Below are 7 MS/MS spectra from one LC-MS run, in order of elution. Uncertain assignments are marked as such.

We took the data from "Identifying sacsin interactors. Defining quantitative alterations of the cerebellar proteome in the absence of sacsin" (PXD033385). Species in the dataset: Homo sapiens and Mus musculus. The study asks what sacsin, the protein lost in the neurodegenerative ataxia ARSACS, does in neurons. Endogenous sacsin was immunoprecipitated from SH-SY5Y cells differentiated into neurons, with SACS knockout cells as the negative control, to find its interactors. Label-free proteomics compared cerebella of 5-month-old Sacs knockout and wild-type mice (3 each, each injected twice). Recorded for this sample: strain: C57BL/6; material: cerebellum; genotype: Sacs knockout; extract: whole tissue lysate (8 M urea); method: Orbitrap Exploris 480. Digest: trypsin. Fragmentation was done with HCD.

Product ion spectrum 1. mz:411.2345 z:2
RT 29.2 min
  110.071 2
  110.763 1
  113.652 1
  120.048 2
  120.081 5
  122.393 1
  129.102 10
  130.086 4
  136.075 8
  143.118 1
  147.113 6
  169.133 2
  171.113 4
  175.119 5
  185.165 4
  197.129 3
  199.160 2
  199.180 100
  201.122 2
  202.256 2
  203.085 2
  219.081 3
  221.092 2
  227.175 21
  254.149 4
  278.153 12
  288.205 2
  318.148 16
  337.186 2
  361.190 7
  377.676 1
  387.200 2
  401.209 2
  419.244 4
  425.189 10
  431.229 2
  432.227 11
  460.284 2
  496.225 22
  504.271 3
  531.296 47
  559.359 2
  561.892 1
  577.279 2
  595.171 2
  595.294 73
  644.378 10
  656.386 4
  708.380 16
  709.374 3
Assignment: LIVAM[Oxidation]MK [95%]
Identified fragments:
  110.071 2 "none"
  110.763 1 "none"
  113.652 1 "none"
  120.048 2 "none"
  120.081 5 "none"
  122.393 1 "none"
  129.102 10 "y1-H2O+"
  130.086 4 "y1-NH3+"
  136.075 8 "none"
  143.118 1 "internal-VA-CO"
  147.113 6 "y1+"
  169.133 2 "none"
  171.113 4 "internal-VA"
  175.119 5 "none"
  185.165 4 "none"
  197.129 3 "none"
  199.160 2 "none"
  199.180 100 "a2+"
  201.122 2 "none"
  202.256 2 "none"
  203.085 2 "none"
  219.081 3 "internal-AM[Oxidation]"
  221.092 2 "none"
  227.175 21 "b2+"
  254.149 4 "none"
  278.153 12 "y2+"
  288.205 2 "none"
  318.148 16 "internal-VAM[Oxidation]"
  337.186 2 "none"
  361.190 7 "y3-CH4SO+"
  377.676 1 "none"
  387.200 2 "none"
  401.209 2 "none"
  419.244 4 "none"
  425.189 10 "y3+"
  431.229 2 "internal-IVAM[Oxidation]"
  432.227 11 "y4-CH4SO+"
  460.284 2 "none"
  496.225 22 "y4+"
  504.271 3 "none"
  531.296 47 "y5-CH4SO+"
  559.359 2 "none"
  561.892 1 "none"
  577.279 2 "none"
  595.171 2 "none"
  595.294 73 "y5+"
  644.378 10 "y6-CH4SO+"
  656.386 4 "none"
  708.380 16 "y6+"
  709.374 3 "none"

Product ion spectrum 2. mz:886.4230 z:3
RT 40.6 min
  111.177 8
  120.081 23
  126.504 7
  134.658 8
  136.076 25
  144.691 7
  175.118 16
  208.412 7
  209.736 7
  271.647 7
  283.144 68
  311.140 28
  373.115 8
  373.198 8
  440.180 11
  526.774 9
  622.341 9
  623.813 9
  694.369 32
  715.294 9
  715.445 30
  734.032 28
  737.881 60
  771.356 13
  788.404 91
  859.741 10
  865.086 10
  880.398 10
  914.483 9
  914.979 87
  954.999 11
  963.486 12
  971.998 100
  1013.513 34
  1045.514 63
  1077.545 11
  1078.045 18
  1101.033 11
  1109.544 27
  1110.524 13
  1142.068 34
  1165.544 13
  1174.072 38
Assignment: FYEQM[Oxidation]NGPVTSGSRQEN[Deamidated]GASVILR [80%]; alternatively FYEQM[Oxidation]NGPVTSGSRQ[Deamidated]ENGASVILR [5%]
The site of the modification is ambiguous.
Identified fragments (best match):
  111.177 8 "none"
  120.081 23 "immonium F"
  126.504 7 "none"
  134.658 8 "none"
  136.076 25 "immonium Y"
  144.691 7 "none"
  175.118 16 "y1+"
  208.412 7 "none"
  209.736 7 "none"
  271.647 7 "none"
  283.144 68 "a2+"
  311.140 28 "b2+"
  373.115 8 "none"
  373.198 8 "none"
  440.180 11 "b3+"
  526.774 9 "none"
  622.341 9 "y11++"
  623.813 9 "none"
  694.369 32 "y13++"
  715.294 9 "none"
  715.445 30 "y7+"
  734.032 28 "none"
  737.881 60 "y14++"
  771.356 13 "none"
  788.404 91 "y15++"
  859.741 10 "none"
  865.086 10 "precursor-CH4SO+++"
  880.398 10 "none"
  914.483 9 "none"
  914.979 87 "y18++"
  954.999 11 "none"
  963.486 12 "y19-NH3++"
  971.998 100 "y19++"
  1013.513 34 "y20-CH4SO++"
  1045.514 63 "y20++"
  1077.545 11 "y21-CH4SO++"
  1078.045 18 "y21-CH4SO++ iso1"
  1101.033 11 "y21-NH3++"
  1109.544 27 "y21++"
  1110.524 13 "none"
  1142.068 34 "y22-CH4SO++"
  1165.544 13 "y22-NH3++"
  1174.072 38 "y22++"

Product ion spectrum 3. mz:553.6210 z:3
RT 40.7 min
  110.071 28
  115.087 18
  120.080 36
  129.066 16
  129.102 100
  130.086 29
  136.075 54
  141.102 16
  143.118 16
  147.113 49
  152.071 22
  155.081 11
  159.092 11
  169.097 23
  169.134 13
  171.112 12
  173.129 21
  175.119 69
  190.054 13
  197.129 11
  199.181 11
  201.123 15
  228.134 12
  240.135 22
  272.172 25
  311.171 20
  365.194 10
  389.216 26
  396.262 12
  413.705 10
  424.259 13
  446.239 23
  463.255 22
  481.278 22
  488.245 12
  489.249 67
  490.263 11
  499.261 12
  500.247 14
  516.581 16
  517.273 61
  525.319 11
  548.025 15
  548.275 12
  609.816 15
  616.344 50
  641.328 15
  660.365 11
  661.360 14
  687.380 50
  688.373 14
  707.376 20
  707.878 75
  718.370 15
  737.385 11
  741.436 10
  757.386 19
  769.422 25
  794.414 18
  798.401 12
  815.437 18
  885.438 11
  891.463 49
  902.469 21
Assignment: APAAIGP[Oxidation]YSQAVQVDR [75%]
Identified fragments:
  110.071 28 "none"
  115.087 18 "none"
  120.080 36 "none"
  129.066 16 "none"
  129.102 100 "none"
  130.086 29 "none"
  136.075 54 "immonium Y"
  141.102 16 "a2+"
  143.118 16 "none"
  147.113 49 "none"
  152.071 22 "none"
  155.081 11 "none"
  159.092 11 "none"
  169.097 23 "b2+"
  169.134 13 "none"
  171.112 12 "none"
  173.129 21 "none"
  175.119 69 "y1+"
  190.054 13 "none"
  197.129 11 "none"
  199.181 11 "none"
  201.123 15 "none"
  228.134 12 "none"
  240.135 22 "b3+"
  272.172 25 "none"
  311.171 20 "b4+"
  365.194 10 "none"
  389.216 26 "y3+"
  396.262 12 "a5+"
  413.705 10 "none"
  424.259 13 "b5+"
  446.239 23 "none"
  463.255 22 "none"
  481.278 22 "b6+"
  488.245 12 "none"
  489.249 67 "none"
  490.263 11 "none"
  499.261 12 "y4-H2O+"
  500.247 14 "y4-NH3+"
  516.581 16 "none"
  517.273 61 "y4+"
  525.319 11 "none"
  548.025 15 "none"
  548.275 12 "none"
  609.816 15 "none"
  616.344 50 "y5+"
  641.328 15 "none"
  660.365 11 "none"
  661.360 14 "none"
  687.380 50 "y6+"
  688.373 14 "none"
  707.376 20 "none"
  707.878 75 "none"
  718.370 15 "none"
  737.385 11 "none"
  741.436 10 "none"
  757.386 19 "b8+"
  769.422 25 "none"
  794.414 18 "y15++"
  798.401 12 "y7-NH3+"
  815.437 18 "y7+"
  885.438 11 "y8-NH3+"
  891.463 49 "none"
  902.469 21 "y8+"

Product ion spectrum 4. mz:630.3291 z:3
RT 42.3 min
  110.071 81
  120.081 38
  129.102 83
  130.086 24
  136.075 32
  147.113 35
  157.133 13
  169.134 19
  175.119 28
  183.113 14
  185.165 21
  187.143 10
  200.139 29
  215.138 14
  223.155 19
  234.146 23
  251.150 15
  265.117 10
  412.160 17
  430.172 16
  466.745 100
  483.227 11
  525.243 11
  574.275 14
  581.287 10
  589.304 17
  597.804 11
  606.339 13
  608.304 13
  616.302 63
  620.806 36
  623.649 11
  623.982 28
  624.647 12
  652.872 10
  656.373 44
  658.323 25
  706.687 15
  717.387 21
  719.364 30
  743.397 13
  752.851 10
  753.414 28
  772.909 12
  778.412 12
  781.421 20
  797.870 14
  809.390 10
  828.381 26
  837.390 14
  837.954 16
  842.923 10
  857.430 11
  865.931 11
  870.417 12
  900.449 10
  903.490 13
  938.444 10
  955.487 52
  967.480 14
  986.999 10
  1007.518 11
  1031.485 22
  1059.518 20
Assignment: RLALSDSPDGRPGGFWR with an M+2 precursor [90%]
Identified fragments:
  110.071 81 "none"
  120.081 38 "immonium F"
  129.102 83 "none"
  130.086 24 "none"
  136.075 32 "none"
  147.113 35 "none"
  157.133 13 "none"
  169.134 19 "none"
  175.119 28 "y1+"
  183.113 14 "none"
  185.165 21 "none"
  187.143 10 "none"
  200.139 29 "none"
  215.138 14 "none"
  223.155 19 "none"
  234.146 23 "none"
  251.150 15 "none"
  265.117 10 "none"
  412.160 17 "none"
  430.172 16 "none"
  466.745 100 "y8++"
  483.227 11 "none"
  525.243 11 "none"
  574.275 14 "none"
  581.287 10 "none"
  589.304 17 "none"
  597.804 11 "none"
  606.339 13 "none"
  608.304 13 "none"
  616.302 63 "y11++"
  620.806 36 "none"
  623.649 11 "precursor-H2O+++"
  623.982 28 "precursor-NH3+++"
  624.647 12 "none"
  652.872 10 "none"
  656.373 44 "b6+"
  658.323 25 "none"
  706.687 15 "none"
  717.387 21 "none"
  719.364 30 "y6+"
  743.397 13 "b7+"
  752.851 10 "none"
  753.414 28 "none"
  772.909 12 "none"
  778.412 12 "none"
  781.421 20 "none"
  797.870 14 "none"
  809.390 10 "y15++"
  828.381 26 "none"
  837.390 14 "none"
  837.954 16 "none"
  842.923 10 "none"
  857.430 11 "y16-NH3++"
  865.931 11 "y16++"
  870.417 12 "none"
  900.449 10 "none"
  903.490 13 "none"
  938.444 10 "b9-NH3+"
  955.487 52 "b9+"
  967.480 14 "none"
  986.999 10 "none"
  1007.518 11 "none"
  1031.485 22 "none"
  1059.518 20 "none"

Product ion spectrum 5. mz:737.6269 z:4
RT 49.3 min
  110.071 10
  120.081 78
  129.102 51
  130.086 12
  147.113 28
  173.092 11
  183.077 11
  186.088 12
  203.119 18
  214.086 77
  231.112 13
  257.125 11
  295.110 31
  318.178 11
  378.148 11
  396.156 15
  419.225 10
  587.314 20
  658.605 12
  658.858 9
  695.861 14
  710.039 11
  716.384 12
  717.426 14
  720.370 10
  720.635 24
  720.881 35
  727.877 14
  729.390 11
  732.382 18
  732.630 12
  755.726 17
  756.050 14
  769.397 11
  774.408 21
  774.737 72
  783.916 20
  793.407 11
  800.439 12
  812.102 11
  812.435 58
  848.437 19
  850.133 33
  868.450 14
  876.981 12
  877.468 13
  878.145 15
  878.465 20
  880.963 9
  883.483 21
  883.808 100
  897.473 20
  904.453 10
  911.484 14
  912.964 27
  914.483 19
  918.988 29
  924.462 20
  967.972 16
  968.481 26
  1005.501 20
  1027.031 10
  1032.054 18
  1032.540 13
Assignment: TFRIPNANVSGSHRGS[Phospho]VQELSTIQIR [45%]; alternatively TFRIPNANVSGS[Phospho]HRGSVQELSTIQIR [10%]
The site of the modification is ambiguous.
Identified fragments (best match):
  110.071 10 "immonium H"
  120.081 78 "immonium F"
  129.102 51 "none"
  130.086 12 "none"
  147.113 28 "none"
  173.092 11 "none"
  183.077 11 "none"
  186.088 12 "none"
  203.119 18 "b3++"
  214.086 77 "none"
  231.112 13 "b2-H2O+"
  257.125 11 "none"
  295.110 31 "none"
  318.178 11 "none"
  378.148 11 "none"
  396.156 15 "none"
  419.225 10 "none"
  587.314 20 "none"
  658.605 12 "none"
  658.858 9 "none"
  695.861 14 "none"
  710.039 11 "none"
  716.384 12 "none"
  717.426 14 "y6+"
  720.370 10 "none"
  720.635 24 "none"
  720.881 35 "none"
  727.877 14 "none"
  729.390 11 "b6+"
  732.382 18 "none"
  732.630 12 "none"
  755.726 17 "none"
  756.050 14 "none"
  769.397 11 "b14++"
  774.408 21 "none"
  774.737 72 "none"
  783.916 20 "y13++"
  793.407 11 "none"
  800.439 12 "b7+"
  812.102 11 "none"
  812.435 58 "none"
  848.437 19 "y23+++"
  850.133 33 "none"
  868.450 14 "none"
  876.981 12 "none"
  877.468 13 "none"
  878.145 15 "none"
  878.465 20 "none"
  880.963 9 "none"
  883.483 21 "none"
  883.808 100 "none"
  897.473 20 "b8-NH3+"
  904.453 10 "none"
  911.484 14 "none"
  912.964 27 "none"
  914.483 19 "b8+"
  918.988 29 "y17-H3PO4++"
  924.462 20 "y16++"
  967.972 16 "y17++"
  968.481 26 "y17++ iso1"
  1005.501 20 "none"
  1027.031 10 "none"
  1032.054 18 "none"
  1032.540 13 "none"

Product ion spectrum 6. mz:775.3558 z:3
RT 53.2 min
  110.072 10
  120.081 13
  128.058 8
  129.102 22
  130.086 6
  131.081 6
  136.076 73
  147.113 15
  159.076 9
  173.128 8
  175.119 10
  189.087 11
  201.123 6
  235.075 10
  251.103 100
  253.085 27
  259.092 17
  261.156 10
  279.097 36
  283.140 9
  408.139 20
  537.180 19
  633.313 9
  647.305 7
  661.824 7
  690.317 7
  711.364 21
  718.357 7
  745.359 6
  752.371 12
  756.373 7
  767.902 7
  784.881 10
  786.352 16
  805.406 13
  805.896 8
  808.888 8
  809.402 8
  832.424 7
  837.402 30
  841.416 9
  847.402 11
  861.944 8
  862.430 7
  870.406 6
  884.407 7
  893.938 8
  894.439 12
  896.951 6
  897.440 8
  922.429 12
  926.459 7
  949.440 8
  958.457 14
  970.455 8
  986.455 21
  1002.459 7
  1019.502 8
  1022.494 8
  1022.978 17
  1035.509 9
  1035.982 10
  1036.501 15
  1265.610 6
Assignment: DYEEIGPSIC[Carbamidomethyl]RHNPVFGVM[Oxidation]S with an M+1 precursor [90%]
Identified fragments:
  110.072 10 "immonium H"
  120.081 13 "immonium F"
  128.058 8 "none"
  129.102 22 "none"
  130.086 6 "none"
  131.081 6 "none"
  136.076 73 "immonium Y"
  147.113 15 "none"
  159.076 9 "none"
  173.128 8 "internal-SI-CO"
  175.119 10 "none"
  189.087 11 "y2-CH4SO+"
  201.123 6 "internal-SI"
  235.075 10 "y2-H2O+"
  251.103 100 "a2+"
  253.085 27 "y2+"
  259.092 17 "internal-EE"
  261.156 10 "none"
  279.097 36 "b2+"
  283.140 9 "none"
  408.139 20 "b3+"
  537.180 19 "b4+"
  633.313 9 "none"
  647.305 7 "none"
  661.824 7 "none"
  690.317 7 "none"
  711.364 21 "none"
  718.357 7 "none"
  745.359 6 "none"
  752.371 12 "y7+"
  756.373 7 "none"
  767.902 7 "none"
  784.881 10 "none"
  786.352 16 "b13++"
  805.406 13 "none"
  805.896 8 "none"
  808.888 8 "y14++"
  809.402 8 "none"
  832.424 7 "none"
  837.402 30 "y15++"
  841.416 9 "none"
  847.402 11 "none"
  861.944 8 "y16-CH4SO++"
  862.430 7 "none"
  870.406 6 "none"
  884.407 7 "b15++"
  893.938 8 "y16++"
  894.439 12 "y16++ iso1"
  896.951 6 "none"
  897.440 8 "none"
  922.429 12 "none"
  926.459 7 "y17-CH4SO++"
  949.440 8 "b16-NH3++"
  958.457 14 "y17++"
  970.455 8 "none"
  986.455 21 "b17++"
  1002.459 7 "none"
  1019.502 8 "none"
  1022.494 8 "none"
  1022.978 17 "y18++"
  1035.509 9 "none"
  1035.982 10 "b18++"
  1036.501 15 "none"
  1265.610 6 "none"

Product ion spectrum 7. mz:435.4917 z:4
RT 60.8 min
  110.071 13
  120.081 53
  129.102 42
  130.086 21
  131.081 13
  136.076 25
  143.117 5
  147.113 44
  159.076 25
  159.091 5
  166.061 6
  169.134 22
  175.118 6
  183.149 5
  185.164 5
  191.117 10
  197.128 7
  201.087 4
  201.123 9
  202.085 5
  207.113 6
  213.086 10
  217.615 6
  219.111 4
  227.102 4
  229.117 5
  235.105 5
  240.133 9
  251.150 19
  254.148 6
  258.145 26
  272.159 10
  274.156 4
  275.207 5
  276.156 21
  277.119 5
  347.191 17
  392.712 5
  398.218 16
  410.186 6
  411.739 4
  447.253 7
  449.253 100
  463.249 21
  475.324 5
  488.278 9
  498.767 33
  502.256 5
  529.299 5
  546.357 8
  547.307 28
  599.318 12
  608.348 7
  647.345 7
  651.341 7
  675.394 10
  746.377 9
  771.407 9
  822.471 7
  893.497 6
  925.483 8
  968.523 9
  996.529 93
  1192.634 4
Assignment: IHFPLAT[Dehydrated]YAPVISAEK [85%]
Identified fragments:
  110.071 13 "immonium H"
  120.081 53 "immonium F"
  129.102 42 "y1-H2O+"
  130.086 21 "y1-NH3+"
  131.081 13 "internal-SA-CO"
  136.076 25 "immonium Y"
  143.117 5 "none"
  147.113 44 "y1+"
  159.076 25 "internal-SA"
  159.091 5 "none"
  166.061 6 "none"
  169.134 22 "internal-PV-CO"
  175.118 6 "none"
  183.149 5 "none"
  185.164 5 "none"
  191.117 10 "none"
  197.128 7 "internal-PV"
  201.087 4 "internal-AE"
  201.123 9 "internal-IS"
  202.085 5 "none"
  207.113 6 "internal-YA-CO"
  213.086 10 "none"
  217.615 6 "y4++"
  219.111 4 "none"
  227.102 4 "none"
  229.117 5 "none"
  235.105 5 "internal-YA"
  240.133 9 "none"
  251.150 19 "b2+"
  254.148 6 "internal-ISA-H2O"
  258.145 26 "y2-H2O+"
  272.159 10 "internal-ISA"
  274.156 4 "y5++"
  275.207 5 "none"
  276.156 21 "y2+"
  277.119 5 "none"
  347.191 17 "y3+"
  392.712 5 "none"
  398.218 16 "b3+"
  410.186 6 "none"
  411.739 4 "none"
  447.253 7 "none"
  449.253 100 "none"
  463.249 21 "b8++"
  475.324 5 "none"
  488.278 9 "none"
  498.767 33 "b9++"
  502.256 5 "none"
  529.299 5 "y5-H2O+"
  546.357 8 "none"
  547.307 28 "y5+"
  599.318 12 "internal-PLAT[Dehydrated]YA"
  608.348 7 "b5+"
  647.345 7 "none"
  651.341 7 "none"
  675.394 10 "none"
  746.377 9 "none"
  771.407 9 "none"
  822.471 7 "none"
  893.497 6 "none"
  925.483 8 "b8+"
  968.523 9 "none"
  996.529 93 "b9+"
  1192.634 4 "b11+"